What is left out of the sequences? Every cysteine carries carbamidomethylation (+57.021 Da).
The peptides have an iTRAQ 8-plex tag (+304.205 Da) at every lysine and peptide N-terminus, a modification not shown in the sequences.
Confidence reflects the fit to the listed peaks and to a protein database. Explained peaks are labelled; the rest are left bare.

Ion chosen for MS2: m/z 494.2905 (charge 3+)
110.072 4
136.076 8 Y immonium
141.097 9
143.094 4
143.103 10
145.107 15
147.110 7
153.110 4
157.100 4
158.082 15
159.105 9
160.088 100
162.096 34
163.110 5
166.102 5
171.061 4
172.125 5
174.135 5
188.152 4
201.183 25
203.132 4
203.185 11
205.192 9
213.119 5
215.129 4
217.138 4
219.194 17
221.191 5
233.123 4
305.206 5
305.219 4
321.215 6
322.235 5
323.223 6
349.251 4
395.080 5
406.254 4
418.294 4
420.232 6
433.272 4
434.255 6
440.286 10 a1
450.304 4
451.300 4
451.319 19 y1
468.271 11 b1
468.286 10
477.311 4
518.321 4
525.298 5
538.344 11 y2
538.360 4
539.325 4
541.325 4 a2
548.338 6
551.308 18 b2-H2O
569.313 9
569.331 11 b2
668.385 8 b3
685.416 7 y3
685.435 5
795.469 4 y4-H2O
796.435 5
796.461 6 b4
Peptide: YTVQFSK, probability 0.99
Mods: only the fixed ones
Calculated monoisotopic mass: 1479.8547 Da
Precursor mass error: -3.4 ppm
Cleavages seen: 6 of 6
Observed mass: 1479.850 Da

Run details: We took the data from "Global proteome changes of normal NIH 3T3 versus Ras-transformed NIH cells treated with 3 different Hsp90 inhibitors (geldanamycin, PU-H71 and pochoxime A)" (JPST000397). The biological source of the sample is Mus musculus. Recorded for this sample: material: cultured fibroblast cells; time: 24 h treatment; medium: DMEM with 10% fetal bovine serum; mixed in run: normal NIH-3T3 and Ras-transformed NIH-3T3 cells treated with vehicle (DMSO), geldanamycin, PU-H71 or pochoxime A. The protein sample was treated with trypsin for digestion. Tandem mass spectra were obtained on TripleTOF 5600.